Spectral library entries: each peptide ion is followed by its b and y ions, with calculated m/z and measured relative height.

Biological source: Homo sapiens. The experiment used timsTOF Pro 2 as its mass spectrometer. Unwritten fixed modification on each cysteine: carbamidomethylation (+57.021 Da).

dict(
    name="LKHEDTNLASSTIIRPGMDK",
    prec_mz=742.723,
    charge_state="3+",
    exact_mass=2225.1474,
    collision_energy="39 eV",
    ions=[
    (694.882, 1000, "y13²⁺"),
    (840.457, 944, "b15²⁺"),
    (555.283, 889, "b10²⁺"),
    (419.706, 778, "b7²⁺"),
    (816.440, 770, "y7"),
    (802.427, 683, "y15²⁺"),
    (547.254, 643, "y5"),
    (992.991, 619, "y18²⁺"),
    (450.202, 611, "y4"),
    (623.315, 595, "b5"),
    (859.941, 532, "y16²⁺"),
    (838.405, 484, "b7"),
    (929.524, 421, "y8"),
    (951.489, 397, "b8"),
    (1022.527, 389, "b9"),
    (1117.603, 206, "y10"),
    (1275.673, 175, "y12"),
    (1204.635, 143, "y11"),
    (1030.571, 95, "y9")
]
)

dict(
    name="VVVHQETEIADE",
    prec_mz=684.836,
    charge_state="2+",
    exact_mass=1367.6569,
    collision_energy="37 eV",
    ions=[
    (922.463, 1000, "b8"),
    (793.420, 559, "b7"),
    (447.209, 522, "y4"),
    (563.330, 502, "b5"),
    (1221.611, 478, "b11"),
    (1035.547, 413, "b9"),
    (1106.584, 409, "b10"),
    (334.124, 304, "y3"),
    (263.087, 267, "y2"),
    (435.271, 247, "b4"),
    (692.373, 247, "b6"),
    (576.251, 235, "y5"),
    (1170.527, 134, "y10"),
    (1071.459, 109, "y9")
]
)

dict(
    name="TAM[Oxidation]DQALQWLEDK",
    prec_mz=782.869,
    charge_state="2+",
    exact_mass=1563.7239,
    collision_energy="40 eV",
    ions=[
    (320.127, 1000, "b3"),
    (931.488, 857, "y7"),
    (391.182, 833, "y3"),
    (690.346, 786, "y5"),
    (1392.646, 643, "y11"),
    (504.266, 627, "y4"),
    (818.404, 611, "y6"),
    (1174.556, 580, "b10"),
    (875.393, 556, "b8"),
    (262.140, 492, "y2"),
    (563.213, 468, "b5"),
    (634.250, 444, "b6"),
    (747.334, 397, "b7"),
    (1002.525, 389, "y8"),
    (1245.611, 357, "y10"),
    (1418.626, 333, "b12"),
    (1061.472, 310, "b9"),
    (1130.584, 206, "y9")
]
)

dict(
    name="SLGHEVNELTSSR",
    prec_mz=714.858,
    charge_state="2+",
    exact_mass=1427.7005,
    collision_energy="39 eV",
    ions=[
    (450.231, 1000, "y4"),
    (524.246, 849, "b5"),
    (623.315, 619, "b6"),
    (395.204, 603, "b4"),
    (737.358, 540, "b7"),
    (1228.592, 524, "y11"),
    (806.400, 516, "y7"),
    (905.469, 468, "y8"),
    (692.357, 452, "y6"),
    (1034.511, 452, "y9"),
    (866.400, 405, "b8"),
    (563.315, 389, "y5")
]
)

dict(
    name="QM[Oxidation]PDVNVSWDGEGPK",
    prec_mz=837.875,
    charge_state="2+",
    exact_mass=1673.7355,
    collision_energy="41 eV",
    ions=[
    (788.357, 1000, "y7"),
    (487.251, 755, "y5"),
    (301.187, 670, "y3"),
    (602.278, 585, "y6"),
    (1088.501, 564, "y10"),
    (276.101, 542, "b2"),
    (875.389, 532, "y8"),
    (1399.649, 415, "y13")
]
)

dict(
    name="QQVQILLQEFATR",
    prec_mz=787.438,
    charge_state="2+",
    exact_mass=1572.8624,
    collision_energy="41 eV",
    ions=[
    (977.541, 1000, "y8"),
    (751.373, 964, "y6"),
    (276.167, 879, "y2"),
    (623.315, 783, "y5"),
    (823.504, 711, "b7"),
    (1218.684, 530, "y10"),
    (1090.625, 482, "y9"),
    (1317.753, 301, "y11"),
    (864.457, 217, "y7")
]
)